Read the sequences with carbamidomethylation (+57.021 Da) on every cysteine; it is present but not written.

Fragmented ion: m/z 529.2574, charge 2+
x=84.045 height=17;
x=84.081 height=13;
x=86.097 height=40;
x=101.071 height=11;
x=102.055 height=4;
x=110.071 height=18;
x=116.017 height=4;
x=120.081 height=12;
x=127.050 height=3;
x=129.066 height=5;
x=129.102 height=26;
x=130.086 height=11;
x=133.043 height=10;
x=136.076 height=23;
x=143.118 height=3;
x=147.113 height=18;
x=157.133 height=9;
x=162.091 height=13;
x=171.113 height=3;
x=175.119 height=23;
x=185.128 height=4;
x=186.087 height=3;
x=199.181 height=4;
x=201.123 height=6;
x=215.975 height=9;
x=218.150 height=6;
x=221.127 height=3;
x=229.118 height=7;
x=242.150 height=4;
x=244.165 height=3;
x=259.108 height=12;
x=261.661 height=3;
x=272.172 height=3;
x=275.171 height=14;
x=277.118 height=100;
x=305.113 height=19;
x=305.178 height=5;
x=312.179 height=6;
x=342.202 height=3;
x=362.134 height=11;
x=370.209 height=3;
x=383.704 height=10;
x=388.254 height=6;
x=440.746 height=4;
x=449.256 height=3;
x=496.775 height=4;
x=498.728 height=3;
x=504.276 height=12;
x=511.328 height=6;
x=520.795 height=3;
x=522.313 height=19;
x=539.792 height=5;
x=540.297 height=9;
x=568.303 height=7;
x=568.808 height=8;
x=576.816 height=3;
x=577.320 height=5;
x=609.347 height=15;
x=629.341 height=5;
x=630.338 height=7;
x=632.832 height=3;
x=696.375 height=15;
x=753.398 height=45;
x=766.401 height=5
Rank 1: (+26.02)-DYGSSPLHR
Estimated probability: 80%
Observed mass: 1056.500 Da
Peak annotations:
x=84.045 height=17 ion=n/a;
x=84.081 height=13 ion=n/a;
x=86.097 height=40 ion=L/I immonium;
x=101.071 height=11 ion=n/a;
x=102.055 height=4 ion=n/a;
x=110.071 height=18 ion=H immonium;
x=116.017 height=4 ion=n/a;
x=120.081 height=12 ion=n/a;
x=127.050 height=3 ion=n/a;
x=129.066 height=5 ion=n/a;
x=129.102 height=26 ion=n/a;
x=130.086 height=11 ion=n/a;
x=133.043 height=10 ion=n/a;
x=136.076 height=23 ion=Y immonium;
x=143.118 height=3 ion=n/a;
x=147.113 height=18 ion=n/a;
x=157.133 height=9 ion=n/a;
x=162.091 height=13 ion=n/a;
x=171.113 height=3 ion=n/a;
x=175.119 height=23 ion=y1;
x=185.128 height=4 ion=n/a;
x=186.087 height=3 ion=n/a;
x=199.181 height=4 ion=n/a;
x=201.123 height=6 ion=n/a;
x=215.975 height=9 ion=n/a;
x=218.150 height=6 ion=n/a;
x=221.127 height=3 ion=n/a;
x=229.118 height=7 ion=n/a;
x=242.150 height=4 ion=n/a;
x=244.165 height=3 ion=n/a;
x=259.108 height=12 ion=n/a;
x=261.661 height=3 ion=y4 2+;
x=272.172 height=3 ion=n/a;
x=275.171 height=14 ion=n/a;
x=277.118 height=100 ion=a2;
x=305.113 height=19 ion=b2;
x=305.178 height=5 ion=y5 2+;
x=312.179 height=6 ion=y2;
x=342.202 height=3 ion=n/a;
x=362.134 height=11 ion=b3;
x=370.209 height=3 ion=n/a;
x=383.704 height=10 ion=n/a;
x=388.254 height=6 ion=n/a;
x=440.746 height=4 ion=n/a;
x=449.256 height=3 ion=n/a;
x=496.775 height=4 ion=n/a;
x=498.728 height=3 ion=n/a;
x=504.276 height=12 ion=n/a;
x=511.328 height=6 ion=n/a;
x=520.795 height=3 ion=n/a;
x=522.313 height=19 ion=y4;
x=539.792 height=5 ion=n/a;
x=540.297 height=9 ion=n/a;
x=568.303 height=7 ion=n/a;
x=568.808 height=8 ion=n/a;
x=576.816 height=3 ion=n/a;
x=577.320 height=5 ion=n/a;
x=609.347 height=15 ion=y5;
x=629.341 height=5 ion=n/a;
x=630.338 height=7 ion=n/a;
x=632.832 height=3 ion=n/a;
x=696.375 height=15 ion=y6;
x=753.398 height=45 ion=y7;
x=766.401 height=5 ion=n/a

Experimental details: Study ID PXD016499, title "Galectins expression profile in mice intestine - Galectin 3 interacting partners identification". The sample was prepared from Mus musculus. Sample conditions: strain: C57BL/6; material: jejunum enterocytes. Protein digestion was performed with trypsin. These are HCD spectra.